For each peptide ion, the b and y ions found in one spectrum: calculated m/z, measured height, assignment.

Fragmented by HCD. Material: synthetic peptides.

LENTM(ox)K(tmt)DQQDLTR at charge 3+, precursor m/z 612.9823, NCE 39
175.119 55 y1+
243.134 94 b2+
276.167 23 y2+
357.177 15 b3+
389.251 98 y3+
458.225 6 b4+
504.278 58 y4+
616.843 100 y8++
632.336 68 y5+
690.361 40 y9++
740.885 36 y10++
760.395 79 y6+
781.390 4 b11++
797.906 68 y11++
862.428 28 y12++
875.422 43 y7+

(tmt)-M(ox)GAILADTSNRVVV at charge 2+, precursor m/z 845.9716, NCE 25
377.206 17 b1+
434.227 4 b2+
505.264 10 b3+
586.367 4 y5+
618.348 17 b4+
673.399 4 y6+
688.364 15 b11++
731.432 12 b5+
737.898 18 b12++
774.447 100 y7+
787.432 40 b13++
802.469 10 b6+
889.474 9 y8+
917.496 52 b7+
960.511 11 y9+
1073.595 10 y10+
1186.679 5 y11+
1314.738 9 y13+

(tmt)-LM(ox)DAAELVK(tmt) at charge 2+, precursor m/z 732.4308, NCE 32
343.254 62 b1+
376.276 100 y1+
475.344 39 y2+
490.290 8 b2+
588.428 40 y3+
605.317 47 b3+
676.354 10 b4+
717.471 26 y4+
747.391 10 b5+
788.508 28 y5+
859.545 88 y6+
876.433 26 b6+
974.572 22 y7+
989.518 20 b7+
1088.586 27 b8+

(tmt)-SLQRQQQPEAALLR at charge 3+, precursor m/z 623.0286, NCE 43
175.119 100 y1+
272.184 2 y5++
288.203 10 y2+
317.202 24 b1+
357.727 14 b4++
385.232 2 y7++
401.287 5 y3+
421.756 3 b5++
430.286 26 b2+
485.785 8 b6++
543.361 18 y5+
549.815 18 b7++
558.345 16 b3+
598.341 2 b8++
655.370 2 y11++
662.862 30 b9++
672.404 7 y6+
698.381 22 b10++
714.446 3 b4+
733.899 13 b11++
769.457 22 y7+
790.441 2 b12++
842.505 2 b5+
846.983 2 b13++
897.515 4 y8+
970.563 1 b6+
1025.574 3 y9+
1098.622 1 b7+
1153.632 2 y10+

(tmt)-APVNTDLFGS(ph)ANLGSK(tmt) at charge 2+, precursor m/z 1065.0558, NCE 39
301.207 100 b1+
376.276 83 y1+
398.260 16 b2+
463.308 26 y2+
497.328 17 b3+
520.329 48 y3+
611.371 22 b4+
633.413 20 y4+
712.419 7 b5+
747.456 18 y5+
818.493 15 y6+
827.446 57 b6+
940.530 13 b7+
1087.599 10 b8+
1144.620 5 b9+

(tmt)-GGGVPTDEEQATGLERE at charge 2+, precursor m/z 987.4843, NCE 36
287.192 11 b1+
304.162 17 y2+
344.213 7 b2+
401.235 47 b3+
433.204 3 y3+
500.303 100 b4+
546.288 2 y4+
597.356 1 b5+
603.310 7 y5+
698.403 5 b6+
704.357 6 y6+
737.836 1 y13++
775.394 8 y7+
813.430 34 b7+
903.453 16 y8+
913.958 6 b16++
942.473 8 b8+
1032.496 11 y9+
1071.516 9 b9+
1161.538 31 y10+
1199.574 6 b10+
1270.611 3 b11+
1276.565 3 y11+
1371.659 2 b12+
1377.613 3 y12+
1428.680 1 b13+
1474.666 21 y13+
1687.777 1 y16+

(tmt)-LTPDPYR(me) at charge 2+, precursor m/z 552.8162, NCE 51
189.135 100 y1+
343.254 51 b1+
352.198 4 y2+
444.302 35 b2+
449.251 74 y3+
656.382 20 b4+

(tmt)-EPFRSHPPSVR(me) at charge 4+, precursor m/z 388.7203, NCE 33
189.135 10 y1+
236.648 18 y4++
285.174 49 y5++
288.203 3 y2+
328.514 2 b6+++
359.213 18 b1+
375.235 18 y3+
380.221 16 b4++
398.556 3 y10+++
423.737 14 b5++
456.266 4 b2+
472.288 100 y4+
492.267 70 b6++
540.793 2 b7++
569.341 11 y5+
597.331 7 y10++
603.334 3 b3+
846.467 3 b5+